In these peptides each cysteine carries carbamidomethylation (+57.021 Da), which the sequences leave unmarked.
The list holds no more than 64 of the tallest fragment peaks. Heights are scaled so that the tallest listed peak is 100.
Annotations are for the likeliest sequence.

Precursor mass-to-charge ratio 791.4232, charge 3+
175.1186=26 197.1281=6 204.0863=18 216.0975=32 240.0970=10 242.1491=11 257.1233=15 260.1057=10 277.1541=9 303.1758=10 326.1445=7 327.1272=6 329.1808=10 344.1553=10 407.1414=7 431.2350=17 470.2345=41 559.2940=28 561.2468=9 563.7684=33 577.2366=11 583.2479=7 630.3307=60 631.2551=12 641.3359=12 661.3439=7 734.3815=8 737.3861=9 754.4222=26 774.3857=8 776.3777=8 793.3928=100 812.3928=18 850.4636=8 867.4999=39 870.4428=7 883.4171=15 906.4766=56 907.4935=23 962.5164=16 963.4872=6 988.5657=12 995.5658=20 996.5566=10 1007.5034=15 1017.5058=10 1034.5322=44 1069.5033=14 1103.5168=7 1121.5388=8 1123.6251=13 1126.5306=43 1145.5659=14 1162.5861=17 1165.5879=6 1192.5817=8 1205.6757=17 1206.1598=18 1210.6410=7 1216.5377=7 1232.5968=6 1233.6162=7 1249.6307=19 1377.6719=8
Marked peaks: 175.1186 y1 +R | 303.1758 y2 +Q | 431.2350 y3 +Q | 559.2940 y4 +Q | 630.3307 y5 +A | 793.3928 y6 +Y | 906.4766 y7 +L | 1034.5322 y8 +Q | 1162.5861 y9 +Q | 1249.6307 y10 +S | 1377.6719 y11 +Q | 641.3359 b5 | 754.4222 b6 +L | 867.4999 b7 +L | 995.5658 b8 +Q | 1123.6251 b9 +Q | 1210.6410 b10 +S | 907.4935 b15^2 | 776.3777 y6-NH3 | 1017.5058 y8-NH3 | 1145.5659 y9-NH3 | 1232.5968 y10-NH3 | 737.3861 b6-NH3 | 850.4636 b7-NH3 | 661.3439 b11-NH3^2 | 962.5164 b16-H2O^2 | 216.0975 int. QS | 242.1491 int. QL | 257.1233 int. QQ | 277.1541 int. LY | 326.1445 int. QQS-H2O | 344.1553 int. QQS
Shortlist:
1. KQQQQLLQQSQQLYAQQQR | confident
Modified residues: none | Monoisotopic mass: 2371.2357 Da | Precursor error: +5.1 ppm | Backbone bonds with an ion: 14 of 18

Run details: Material from Nasonia vitripennis was analysed. Protein digestion was performed with trypsin. The instrument in this experiment was Q Exactive HF.